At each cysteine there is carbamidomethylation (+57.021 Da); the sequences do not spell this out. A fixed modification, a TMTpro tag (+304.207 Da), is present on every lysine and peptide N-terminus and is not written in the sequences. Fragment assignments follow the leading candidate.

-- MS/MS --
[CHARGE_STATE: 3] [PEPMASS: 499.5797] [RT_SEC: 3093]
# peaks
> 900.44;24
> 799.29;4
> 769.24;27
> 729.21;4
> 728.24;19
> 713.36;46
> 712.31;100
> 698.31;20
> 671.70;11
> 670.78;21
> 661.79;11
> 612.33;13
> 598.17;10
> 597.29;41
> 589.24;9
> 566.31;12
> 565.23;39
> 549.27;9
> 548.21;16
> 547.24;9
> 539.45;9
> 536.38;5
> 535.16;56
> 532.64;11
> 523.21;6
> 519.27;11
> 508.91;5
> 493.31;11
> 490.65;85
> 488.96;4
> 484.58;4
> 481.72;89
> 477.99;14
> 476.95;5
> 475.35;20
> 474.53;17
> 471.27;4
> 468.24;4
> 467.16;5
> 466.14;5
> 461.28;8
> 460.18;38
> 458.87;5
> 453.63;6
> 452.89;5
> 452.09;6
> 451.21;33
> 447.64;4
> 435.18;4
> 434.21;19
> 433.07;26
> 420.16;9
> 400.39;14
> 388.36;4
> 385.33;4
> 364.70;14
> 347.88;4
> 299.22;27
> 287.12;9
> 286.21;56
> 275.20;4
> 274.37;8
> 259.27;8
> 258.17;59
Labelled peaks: y7^2 at 481.72; b2 at 535.16; y4 at 597.29; y3 at 460.18; b5^2 at 451.21; y4^2 at 299.22; b4 at 769.24; b5 at 900.44; b3 at 698.31; y5 at 728.24; y5^2 at 364.70; y6^2 at 400.39; b7^2 at 612.33; b6^2 at 519.27; b8^2 at 661.79; y4 M+1 at 598.17; y8^2 at 539.45; b1 at 420.16; y3 M+1 at 461.28; y5 M+1 at 729.21; b4^2 at 385.33; y6 at 799.29
Proposed peptide: DDYAMHWVR (confidence 99%)
Mods: only the fixed ones
Elemental formula: C61[13C]7H98N16[15N]2O18S
Theoretical neutral mass: 1495.7203 Da
Precursor mass error: -2.0 ppm
Intensity explained: 41%
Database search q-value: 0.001
Neutral mass: 1495.717 Da
Termini: one end was not made by the enzyme
Residues whose order the peaks leave open: none

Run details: Derived from Homo sapiens. enzyme=trypsin. Measured on Orbitrap Fusion Lumos (CID). Fragment tolerance: 0.5 m/z.